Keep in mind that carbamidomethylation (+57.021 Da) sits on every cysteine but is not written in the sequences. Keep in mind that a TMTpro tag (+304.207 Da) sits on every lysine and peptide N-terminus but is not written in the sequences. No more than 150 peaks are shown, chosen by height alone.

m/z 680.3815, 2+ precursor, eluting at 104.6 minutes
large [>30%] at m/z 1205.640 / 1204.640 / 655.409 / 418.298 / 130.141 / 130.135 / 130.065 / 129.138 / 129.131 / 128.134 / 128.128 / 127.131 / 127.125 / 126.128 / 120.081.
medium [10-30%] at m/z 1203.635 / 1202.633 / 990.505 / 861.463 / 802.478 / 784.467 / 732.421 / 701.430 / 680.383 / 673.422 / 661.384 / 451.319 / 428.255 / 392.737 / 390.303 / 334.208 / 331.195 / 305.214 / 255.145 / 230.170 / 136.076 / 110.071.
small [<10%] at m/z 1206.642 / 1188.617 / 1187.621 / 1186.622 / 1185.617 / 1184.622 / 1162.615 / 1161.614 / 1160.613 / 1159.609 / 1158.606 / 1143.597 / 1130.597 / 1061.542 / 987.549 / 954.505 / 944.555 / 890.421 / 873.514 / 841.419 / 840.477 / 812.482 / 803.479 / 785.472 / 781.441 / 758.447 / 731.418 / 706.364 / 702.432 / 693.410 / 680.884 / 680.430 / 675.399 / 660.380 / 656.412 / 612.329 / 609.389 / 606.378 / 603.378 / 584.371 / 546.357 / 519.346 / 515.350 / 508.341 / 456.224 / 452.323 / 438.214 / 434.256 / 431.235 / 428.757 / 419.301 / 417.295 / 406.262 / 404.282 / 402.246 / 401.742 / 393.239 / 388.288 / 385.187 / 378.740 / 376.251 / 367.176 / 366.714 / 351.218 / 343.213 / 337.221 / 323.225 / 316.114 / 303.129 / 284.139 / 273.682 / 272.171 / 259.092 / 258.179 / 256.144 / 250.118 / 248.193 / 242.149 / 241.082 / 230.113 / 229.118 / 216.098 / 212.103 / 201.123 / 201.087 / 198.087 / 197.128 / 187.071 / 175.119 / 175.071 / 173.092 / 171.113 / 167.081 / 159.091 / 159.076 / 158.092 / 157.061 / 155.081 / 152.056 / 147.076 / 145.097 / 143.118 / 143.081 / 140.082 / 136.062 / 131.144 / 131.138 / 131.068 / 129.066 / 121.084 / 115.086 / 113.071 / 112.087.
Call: TLSSFFTPR
Posterior probability: 90%
Mods: only the fixed ones; Elemental formula: C57[13C]7H99N13[15N]2O17; Mass error: -2.5 ppm; Share of listed intensity explained: 50%; From protein: DNA ligase 1 (LIG1, P18858); Stretches of unproven order: none
Interpreted peaks:
* 175.119 = y1
* 272.171 = y2
* 841.419 = y7
* 954.505 = y8
* 406.262 = b1
* 519.346 = b2
* 606.378 = b3
* 693.410 = b4
* 840.477 = b5
* 987.549 = b6
* 158.092 = y1-NH3
* 255.145 = y2-NH3
* 675.399 = b4-H2O
* 812.482 = a5
* 680.383 = precursor++
* 112.087 = R-NH3 immonium
* 120.081 = F immonium
* 305.214 = cleaved tag
* 126.128 = reporter ion
* 127.125 = reporter ion
* 127.131 = reporter ion
* 128.128 = reporter ion
* 128.134 = reporter ion
* 129.131 = reporter ion
* 129.138 = reporter ion
* 130.135 = reporter ion
* 130.141 = reporter ion
* 131.138 = reporter ion
* 131.144 = reporter ion
* 121.084 = F immonium M+1
* 680.884 = precursor++ M+1

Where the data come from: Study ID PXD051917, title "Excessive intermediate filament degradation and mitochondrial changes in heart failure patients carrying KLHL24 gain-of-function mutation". The sample under study is from Homo sapiens. The protease used was trypsin. The spectra come from Orbitrap Exploris 480, and fragmentation was by HCD.